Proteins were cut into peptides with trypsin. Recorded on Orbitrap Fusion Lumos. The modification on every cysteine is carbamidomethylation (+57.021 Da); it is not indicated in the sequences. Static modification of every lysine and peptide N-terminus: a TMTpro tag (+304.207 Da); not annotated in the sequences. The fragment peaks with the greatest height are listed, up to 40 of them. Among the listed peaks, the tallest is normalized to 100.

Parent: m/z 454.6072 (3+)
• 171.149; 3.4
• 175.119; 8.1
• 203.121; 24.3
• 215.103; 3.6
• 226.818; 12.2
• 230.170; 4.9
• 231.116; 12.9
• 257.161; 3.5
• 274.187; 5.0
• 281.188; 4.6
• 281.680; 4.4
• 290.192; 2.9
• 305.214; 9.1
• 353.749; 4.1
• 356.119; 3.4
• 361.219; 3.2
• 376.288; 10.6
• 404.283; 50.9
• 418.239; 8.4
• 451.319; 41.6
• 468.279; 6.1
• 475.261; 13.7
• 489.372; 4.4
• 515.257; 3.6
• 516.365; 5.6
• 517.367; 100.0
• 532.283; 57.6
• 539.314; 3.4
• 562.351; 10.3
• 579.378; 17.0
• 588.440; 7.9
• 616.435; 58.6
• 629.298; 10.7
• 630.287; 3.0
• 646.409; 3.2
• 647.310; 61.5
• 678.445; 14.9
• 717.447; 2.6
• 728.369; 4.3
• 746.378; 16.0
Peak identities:
175.119	y1+
274.187	y2+
361.219	y3+
418.239	y4+
475.261	y5+
532.283	y6+
647.310	y7+
746.378	y8+
404.283	b1+
517.367	b2+
616.435	b3+
257.161	y2-NH3+
515.257	y6-NH3+
629.298	y7-H2O+
630.287	y7-NH3+
728.369	y8-H2O+
376.288	a1+
489.372	a2+
588.440	a3+
215.103	int VD
305.214	intact tag
ID: VLVVDGGGSVR
Posterior probability: 99%
Elemental formula: C53[13C]7H105N15[15N]2O18 | Monoisotopic mass: 1360.7999 Da | Error: -0.1 ppm | Share of listed intensity explained: 71% | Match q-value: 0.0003 | Observed mass: 1360.800 Da